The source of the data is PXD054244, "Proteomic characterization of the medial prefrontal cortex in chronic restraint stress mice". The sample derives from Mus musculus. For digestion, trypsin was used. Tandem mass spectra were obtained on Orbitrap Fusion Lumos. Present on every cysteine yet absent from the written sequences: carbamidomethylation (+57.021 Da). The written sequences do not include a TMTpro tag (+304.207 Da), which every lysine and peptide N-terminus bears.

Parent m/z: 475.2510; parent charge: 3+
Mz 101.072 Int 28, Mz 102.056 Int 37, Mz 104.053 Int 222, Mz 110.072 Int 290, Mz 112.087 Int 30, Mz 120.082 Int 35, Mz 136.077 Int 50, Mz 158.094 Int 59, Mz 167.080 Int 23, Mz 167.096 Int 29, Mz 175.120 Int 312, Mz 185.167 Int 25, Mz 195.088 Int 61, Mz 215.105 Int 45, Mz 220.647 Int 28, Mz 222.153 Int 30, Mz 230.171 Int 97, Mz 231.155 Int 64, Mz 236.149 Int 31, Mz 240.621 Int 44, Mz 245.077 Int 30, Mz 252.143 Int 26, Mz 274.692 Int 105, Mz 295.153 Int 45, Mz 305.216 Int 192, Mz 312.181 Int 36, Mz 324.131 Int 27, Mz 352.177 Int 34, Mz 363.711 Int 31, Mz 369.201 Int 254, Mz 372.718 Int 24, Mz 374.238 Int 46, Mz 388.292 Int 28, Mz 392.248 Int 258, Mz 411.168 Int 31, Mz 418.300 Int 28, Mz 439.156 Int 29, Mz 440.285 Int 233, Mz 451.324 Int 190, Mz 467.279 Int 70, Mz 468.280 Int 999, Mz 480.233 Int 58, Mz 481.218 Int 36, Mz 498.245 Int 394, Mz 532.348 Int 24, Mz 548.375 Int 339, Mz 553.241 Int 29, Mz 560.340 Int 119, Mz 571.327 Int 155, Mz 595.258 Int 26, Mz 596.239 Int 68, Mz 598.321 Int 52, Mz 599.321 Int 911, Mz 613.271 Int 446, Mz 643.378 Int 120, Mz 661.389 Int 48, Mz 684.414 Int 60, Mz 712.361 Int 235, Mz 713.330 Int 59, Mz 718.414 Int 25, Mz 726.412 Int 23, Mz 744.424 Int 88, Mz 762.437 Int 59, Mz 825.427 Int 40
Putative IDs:
#1 YMIVDEGHR | 0.99
Modified residues: only the fixed ones; Calculated mass: 1422.7250 Da; Precursor error: +4.3 ppm; Matched intensity: 67%; Bond coverage: 7 of 8; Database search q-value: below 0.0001; Precursor neutral mass: 1422.731 Da
Fragment assignments:
Mz 101.072 Int 28 "n/a", Mz 102.056 Int 37 "immonium E", Mz 104.053 Int 222 "immonium M", Mz 110.072 Int 290 "immonium H", Mz 112.087 Int 30 "immonium R-NH3", Mz 120.082 Int 35 "n/a", Mz 136.077 Int 50 "immonium Y", Mz 158.094 Int 59 "y1-NH3", Mz 167.080 Int 23 "n/a", Mz 167.096 Int 29 "n/a", Mz 175.120 Int 312 "y1", Mz 185.167 Int 25 "n/a", Mz 195.088 Int 61 "GH internal", Mz 215.105 Int 45 "VD internal", Mz 220.647 Int 28 "n/a", Mz 222.153 Int 30 "n/a", Mz 230.171 Int 97 "n/a", Mz 231.155 Int 64 "n/a", Mz 236.149 Int 31 "n/a", Mz 240.621 Int 44 "y4-H2O++", Mz 245.077 Int 30 "DE internal", Mz 252.143 Int 26 "n/a", Mz 274.692 Int 105 "n/a", Mz 295.153 Int 45 "y2-NH3", Mz 305.216 Int 192 "intact tag", Mz 312.181 Int 36 "y2", Mz 324.131 Int 27 "EGH internal", Mz 352.177 Int 34 "y3-NH3", Mz 363.711 Int 31 "n/a", Mz 369.201 Int 254 "y3", Mz 372.718 Int 24 "n/a", Mz 374.238 Int 46 "n/a", Mz 388.292 Int 28 "n/a", Mz 392.248 Int 258 "n/a", Mz 411.168 Int 31 "n/a", Mz 418.300 Int 28 "n/a", Mz 439.156 Int 29 "DEGH internal", Mz 440.285 Int 233 "a1", Mz 451.324 Int 190 "n/a", Mz 467.279 Int 70 "n/a", Mz 468.280 Int 999 "b1", Mz 480.233 Int 58 "y4-H2O", Mz 481.218 Int 36 "y4-NH3", Mz 498.245 Int 394 "y4", Mz 532.348 Int 24 "n/a", Mz 548.375 Int 339 "n/a", Mz 553.241 Int 29 "n/a", Mz 560.340 Int 119 "n/a", Mz 571.327 Int 155 "a2", Mz 595.258 Int 26 "y5-H2O", Mz 596.239 Int 68 "n/a", Mz 598.321 Int 52 "n/a", Mz 599.321 Int 911 "b2", Mz 613.271 Int 446 "y5", Mz 643.378 Int 120 "n/a", Mz 661.389 Int 48 "n/a", Mz 684.414 Int 60 "a3", Mz 712.361 Int 235 "n/a", Mz 713.330 Int 59 "n/a", Mz 718.414 Int 25 "n/a", Mz 726.412 Int 23 "n/a", Mz 744.424 Int 88 "n/a", Mz 762.437 Int 59 "n/a", Mz 825.427 Int 40 "y7"